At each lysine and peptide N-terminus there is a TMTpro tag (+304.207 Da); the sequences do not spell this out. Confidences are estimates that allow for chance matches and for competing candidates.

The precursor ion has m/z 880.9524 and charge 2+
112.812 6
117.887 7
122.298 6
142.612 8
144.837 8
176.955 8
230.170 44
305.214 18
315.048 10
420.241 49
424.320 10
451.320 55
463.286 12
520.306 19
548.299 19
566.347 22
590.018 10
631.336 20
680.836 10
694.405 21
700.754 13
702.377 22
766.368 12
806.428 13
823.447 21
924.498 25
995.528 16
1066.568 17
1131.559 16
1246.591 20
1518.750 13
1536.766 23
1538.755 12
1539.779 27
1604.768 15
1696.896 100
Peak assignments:
ion	m/z
intact tag	305.214
b1	420.241
y1	451.320
a2	520.306
b2	548.299
y2	566.347
b3-CH4SO	631.336
y3	694.405
b4-CH4SO	702.377
b4	766.368
y4-NH3	806.428
y4	823.447
y5	924.498
y6	995.528
y7	1066.568
b8-CH4SO	1131.559
b9-CH4SO	1246.591
Best candidate: DQM(ox)AATEQDK (confidence 99%)
Theoretical neutral mass: 1759.8908 Da; Share of listed intensity explained: 53%; Protein match: Sarcoplasmic/endoplasmic reticulum calcium ATPase 1 (Atp2a1, Q8R429); Protein positions: 237-246; Organism: Mus musculus; Residues the ladder does not order: none

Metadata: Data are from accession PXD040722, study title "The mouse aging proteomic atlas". Origin (species): Mus musculus. The sample: strain: C57BL/6J; genotype: wild type; mixed in run: ages 6, 15, 24 and 30 months. Digestion was done with trypsin. Acquisition was done on Orbitrap Fusion Lumos.